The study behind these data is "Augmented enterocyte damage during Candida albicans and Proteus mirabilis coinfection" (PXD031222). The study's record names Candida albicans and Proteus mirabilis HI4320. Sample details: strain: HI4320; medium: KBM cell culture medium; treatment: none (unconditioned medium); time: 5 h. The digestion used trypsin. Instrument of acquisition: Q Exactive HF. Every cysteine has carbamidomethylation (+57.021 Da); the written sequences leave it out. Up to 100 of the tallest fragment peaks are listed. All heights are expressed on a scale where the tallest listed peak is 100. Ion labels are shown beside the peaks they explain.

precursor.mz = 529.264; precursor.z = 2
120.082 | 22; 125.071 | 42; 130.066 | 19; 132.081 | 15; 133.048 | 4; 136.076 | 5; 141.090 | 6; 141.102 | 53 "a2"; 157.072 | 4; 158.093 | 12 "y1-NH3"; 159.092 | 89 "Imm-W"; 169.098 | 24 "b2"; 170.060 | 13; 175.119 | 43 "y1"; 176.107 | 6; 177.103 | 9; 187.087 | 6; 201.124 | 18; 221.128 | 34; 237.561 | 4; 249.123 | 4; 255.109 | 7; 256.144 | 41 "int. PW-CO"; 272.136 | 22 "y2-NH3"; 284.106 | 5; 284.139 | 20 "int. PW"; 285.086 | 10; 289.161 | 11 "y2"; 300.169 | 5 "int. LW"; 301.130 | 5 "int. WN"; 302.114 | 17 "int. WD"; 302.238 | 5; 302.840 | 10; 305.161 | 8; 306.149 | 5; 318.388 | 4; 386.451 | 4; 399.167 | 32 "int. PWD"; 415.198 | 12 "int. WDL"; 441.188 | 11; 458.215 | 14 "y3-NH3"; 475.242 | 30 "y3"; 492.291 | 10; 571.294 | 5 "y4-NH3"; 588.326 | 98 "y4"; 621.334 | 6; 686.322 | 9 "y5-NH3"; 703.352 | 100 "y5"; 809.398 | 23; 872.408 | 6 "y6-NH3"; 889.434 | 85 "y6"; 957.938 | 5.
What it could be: {"APWDLWNR": 0.99}
Calculated monoisotopic mass: 1056.5141 Da
Matched intensity: 69%
Cleavages seen: 6 of 7
Protein: Chaperone protein HtpG (htpG, B4F1Q3)
Protein's organism: Proteus mirabilis